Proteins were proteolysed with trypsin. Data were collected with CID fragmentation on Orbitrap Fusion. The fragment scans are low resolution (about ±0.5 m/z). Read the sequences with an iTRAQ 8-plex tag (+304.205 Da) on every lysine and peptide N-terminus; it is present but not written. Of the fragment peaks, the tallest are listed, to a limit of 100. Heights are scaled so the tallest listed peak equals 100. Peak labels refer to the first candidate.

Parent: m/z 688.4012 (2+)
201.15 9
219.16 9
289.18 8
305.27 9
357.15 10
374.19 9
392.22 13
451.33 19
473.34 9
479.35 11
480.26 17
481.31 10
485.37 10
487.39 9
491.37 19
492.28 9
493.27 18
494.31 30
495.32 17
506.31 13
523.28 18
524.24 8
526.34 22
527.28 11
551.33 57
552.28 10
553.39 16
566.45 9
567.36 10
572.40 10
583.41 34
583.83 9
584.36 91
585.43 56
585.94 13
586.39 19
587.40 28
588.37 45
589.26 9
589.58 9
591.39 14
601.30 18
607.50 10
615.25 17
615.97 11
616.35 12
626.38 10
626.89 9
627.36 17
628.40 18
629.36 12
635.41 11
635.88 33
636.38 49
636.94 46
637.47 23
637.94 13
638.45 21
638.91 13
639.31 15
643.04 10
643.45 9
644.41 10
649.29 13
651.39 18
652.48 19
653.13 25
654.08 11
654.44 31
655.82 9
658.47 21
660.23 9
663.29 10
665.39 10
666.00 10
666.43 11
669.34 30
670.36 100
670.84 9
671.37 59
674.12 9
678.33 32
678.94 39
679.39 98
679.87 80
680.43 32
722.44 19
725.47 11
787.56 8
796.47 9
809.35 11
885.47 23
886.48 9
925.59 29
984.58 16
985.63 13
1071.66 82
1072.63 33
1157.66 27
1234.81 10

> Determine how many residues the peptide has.
Length: 7 residues.

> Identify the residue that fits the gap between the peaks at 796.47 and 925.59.
Here the gap is 129.12, a match for glutamate (E) with its residue mass of 129.04.

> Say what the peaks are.
  679.39 prec-H2O++
  636.38 b3-H2O
  654.44 b3
  925.59 b6
  885.47 y5
  491.37 b2
  451.33 y1
  722.44 y4
  651.39 y3
  984.58 y6
  985.63 y6 isotope
  392.22 b1
  725.47 b4
  626.38 a3
  796.47 b5
  886.48 y5 isotope
  473.34 b2-H2O
  492.28 b2 isotope

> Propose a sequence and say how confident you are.
SVYAAEK [fairly confident]

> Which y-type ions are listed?
y1, y3, y4, y5 and y6.

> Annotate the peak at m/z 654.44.
The signal at m/z 654.44 is annotated b3: the first 3 residues (SVY), charge 1+.